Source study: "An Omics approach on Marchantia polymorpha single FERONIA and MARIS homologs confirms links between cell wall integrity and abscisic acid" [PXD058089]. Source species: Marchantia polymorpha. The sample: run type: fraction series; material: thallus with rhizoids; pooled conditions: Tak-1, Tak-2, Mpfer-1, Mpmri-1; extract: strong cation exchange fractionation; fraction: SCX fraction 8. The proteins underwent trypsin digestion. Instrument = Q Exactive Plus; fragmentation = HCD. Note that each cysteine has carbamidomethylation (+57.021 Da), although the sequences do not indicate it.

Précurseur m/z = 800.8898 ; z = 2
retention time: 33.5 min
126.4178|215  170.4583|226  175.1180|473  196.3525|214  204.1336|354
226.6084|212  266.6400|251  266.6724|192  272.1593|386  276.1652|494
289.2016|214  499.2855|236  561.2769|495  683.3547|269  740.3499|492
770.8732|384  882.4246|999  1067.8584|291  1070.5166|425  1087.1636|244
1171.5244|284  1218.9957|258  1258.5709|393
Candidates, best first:
* SALASTSTPSHPMSAR	good, 90%
Mods: none; Chemical formula: C65H109N21O24S; Theoretical neutral mass: 1599.7675 Da; Precursor mass error: -1.5 ppm; Bonds covered: 6 of 15; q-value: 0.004; Observed mass: 1599.765 Da; Residues the ladder does not order: S1-L3, S5-T6, S7-T8, P9-H11, P12-A15
Ion assignments:
- 175.1180: y1
- 272.1593: b3
- 561.2769: y5
- 882.4246: y8
- 1070.5166: y10
- 1258.5709: y12